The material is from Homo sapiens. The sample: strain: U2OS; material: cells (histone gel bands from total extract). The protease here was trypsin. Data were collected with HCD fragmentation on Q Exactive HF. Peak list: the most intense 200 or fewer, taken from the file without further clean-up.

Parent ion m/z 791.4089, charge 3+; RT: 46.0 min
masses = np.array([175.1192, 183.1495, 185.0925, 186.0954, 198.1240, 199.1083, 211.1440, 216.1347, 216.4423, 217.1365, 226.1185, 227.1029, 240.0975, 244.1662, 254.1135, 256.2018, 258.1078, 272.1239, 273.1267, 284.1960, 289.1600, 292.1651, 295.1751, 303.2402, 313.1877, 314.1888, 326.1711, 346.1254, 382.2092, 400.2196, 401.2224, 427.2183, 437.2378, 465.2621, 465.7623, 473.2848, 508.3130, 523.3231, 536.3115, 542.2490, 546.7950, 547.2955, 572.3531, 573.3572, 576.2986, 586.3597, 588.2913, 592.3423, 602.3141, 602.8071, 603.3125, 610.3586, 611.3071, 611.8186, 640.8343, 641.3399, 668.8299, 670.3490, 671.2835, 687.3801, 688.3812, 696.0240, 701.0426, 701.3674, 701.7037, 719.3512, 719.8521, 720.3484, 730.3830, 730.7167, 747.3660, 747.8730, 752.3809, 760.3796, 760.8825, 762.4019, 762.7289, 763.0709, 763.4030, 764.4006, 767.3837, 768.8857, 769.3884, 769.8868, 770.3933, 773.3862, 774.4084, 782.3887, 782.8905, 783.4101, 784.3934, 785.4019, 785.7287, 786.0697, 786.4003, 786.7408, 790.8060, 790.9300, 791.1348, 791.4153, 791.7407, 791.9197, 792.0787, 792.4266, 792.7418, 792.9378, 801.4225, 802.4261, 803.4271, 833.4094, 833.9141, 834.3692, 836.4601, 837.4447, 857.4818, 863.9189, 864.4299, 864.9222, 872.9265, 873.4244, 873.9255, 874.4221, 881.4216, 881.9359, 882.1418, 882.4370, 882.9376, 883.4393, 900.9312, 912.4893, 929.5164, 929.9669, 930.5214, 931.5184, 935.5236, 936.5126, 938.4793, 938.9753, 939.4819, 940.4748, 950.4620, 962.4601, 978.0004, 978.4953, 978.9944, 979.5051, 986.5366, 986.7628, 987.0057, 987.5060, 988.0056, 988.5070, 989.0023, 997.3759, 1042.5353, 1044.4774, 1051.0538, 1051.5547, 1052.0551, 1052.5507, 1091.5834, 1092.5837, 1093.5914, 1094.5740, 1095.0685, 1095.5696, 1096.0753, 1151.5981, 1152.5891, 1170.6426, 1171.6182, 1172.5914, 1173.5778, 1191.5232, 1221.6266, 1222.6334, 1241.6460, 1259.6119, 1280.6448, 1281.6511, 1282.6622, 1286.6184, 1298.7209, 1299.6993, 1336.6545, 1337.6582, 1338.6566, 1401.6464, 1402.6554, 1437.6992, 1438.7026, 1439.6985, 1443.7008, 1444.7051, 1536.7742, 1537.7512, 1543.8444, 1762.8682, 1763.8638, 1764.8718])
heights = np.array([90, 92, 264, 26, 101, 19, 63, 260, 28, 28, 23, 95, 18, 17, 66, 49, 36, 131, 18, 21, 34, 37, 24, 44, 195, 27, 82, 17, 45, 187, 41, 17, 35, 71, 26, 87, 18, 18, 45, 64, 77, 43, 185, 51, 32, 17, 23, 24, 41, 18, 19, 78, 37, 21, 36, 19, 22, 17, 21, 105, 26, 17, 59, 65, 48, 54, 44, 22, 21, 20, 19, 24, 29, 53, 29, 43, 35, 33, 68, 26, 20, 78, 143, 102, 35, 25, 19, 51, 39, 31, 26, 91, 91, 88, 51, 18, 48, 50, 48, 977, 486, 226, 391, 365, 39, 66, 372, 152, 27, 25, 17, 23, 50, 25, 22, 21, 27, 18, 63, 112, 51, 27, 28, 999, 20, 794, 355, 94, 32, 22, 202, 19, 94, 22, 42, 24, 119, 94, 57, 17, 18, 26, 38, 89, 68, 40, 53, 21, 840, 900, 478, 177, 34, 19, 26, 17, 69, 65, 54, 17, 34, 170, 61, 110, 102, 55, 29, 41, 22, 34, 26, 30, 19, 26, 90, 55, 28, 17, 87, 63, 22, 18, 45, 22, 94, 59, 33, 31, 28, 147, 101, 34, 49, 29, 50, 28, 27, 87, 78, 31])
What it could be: {"SPSKPLPEVTDEYKNDVK[Propionyl]NR": "90%"}
Mods: propionylation on K18
Formula: C103H166N28O36
Explained intensity: 78%
Cleavages seen: 19 of 19
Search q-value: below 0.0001
Protein: Lupus La protein (SSB, P05455)
Species: Homo sapiens
Observed mass: 2371.205 Da
Order not fixed by the main ion series: none
Fragment assignments:
ion	m/z
y1	175.12
y2	289.16
y3	473.28
y4	572.35
y5	687.38
y6	801.42
y7	929.52
y7 2+	465.26
y8	1092.58
y8 2+	546.80
y9	1221.63
y10	1336.65
y10 2+	668.83
y11	1437.70
y11 2+	719.35
y12	1536.77
y12 2+	768.89
y13 2+	833.41
y14	1762.87
y14 2+	881.94
y15 2+	938.48
y16 2+	987.01
y17 2+	1051.05
y17 3+	701.04
y18 2+	1094.57
y19 3+	762.40
b2	185.09
b3	272.12
b4	400.22
b6	610.36
b8	836.46
b9	935.52
b11	1151.60
b11 2+	576.30
b12	1280.64
b13	1443.70
b16 2+	900.93
b18 2+	1042.54
y5-NH3	670.35
y6-H2O	783.41
y6-NH3	784.39
y7-NH3	912.49
y9-H2O 2+	602.31
y9-NH3 2+	602.81
y12-NH3 2+	760.38
y14-H2O 2+	872.93
y14-NH3 2+	873.42
y15-NH3 2+	929.97
y16-H2O 2+	978.00
y16-NH3 2+	978.50
b3-H2O	254.11
b4-H2O	382.21
b6-H2O	592.34
precursor-H2O 3+	785.40
precursor 3+	791.42
internal PL-CO	183.15
internal SK-H2O	198.12
internal PE-CO	199.11
internal PL	211.14
internal SK	216.13
internal PE	227.10
internal VK[Propionyl]-CO	256.20
internal VK[Propionyl]	284.20
internal YK	292.17
internal PSK-H2O	295.18
internal PSK	313.19
internal PEV	326.17
internal TDE	346.13
internal PEVT	427.22
internal PLPE	437.24
internal PSKPL	523.32
internal PLPEV	536.31
internal PEVTD	542.25
b2 M+1	186.10
internal SK M+1	217.14
b3 M+1	273.13
internal PSK M+1	314.19
b4 M+1	401.22
y7 2+ M+1	465.76
y8 2+ M+1	547.30
y4 M+1	573.36
y9-NH3 2+ M+1	603.31
y5 M+1	688.38
y11 2+ M+1	719.85
y11 2+ M+2	720.35
y12-NH3 2+ M+1	760.88
y12 2+ M+1	769.39
y12 2+ M+2	769.89
y12 2+ M+3	770.39
y6 M+1	802.43
y6 M+2	803.43
y13 2+ M+1	833.91
y14-NH3 2+ M+1	873.93
y14-NH3 2+ M+2	874.42
y14 2+ M+1	882.44
y14 2+ M+2	882.94
y14 2+ M+3	883.44
y7 M+1	930.52
y7 M+2	931.52
y15 2+ M+1	938.98
y15 2+ M+2	939.48
y16-NH3 2+ M+1	978.99
y16 2+ M+1	987.51
y16 2+ M+2	988.01
y16 2+ M+3	988.51
y17 2+ M+1	1051.55
y17 2+ M+2	1052.06
y17 2+ M+3	1052.55
y8 M+1	1093.59
y18 2+ M+1	1095.07
y18 2+ M+2	1095.57
y18 2+ M+3	1096.08
y9 M+1	1222.63
b12 M+1	1281.65
b12 M+2	1282.66
y10 M+1	1337.66
y10 M+2	1338.66
y11 M+1	1438.70
y11 M+2	1439.70
b13 M+1	1444.71
y14 M+1	1763.86
y14 M+2	1764.87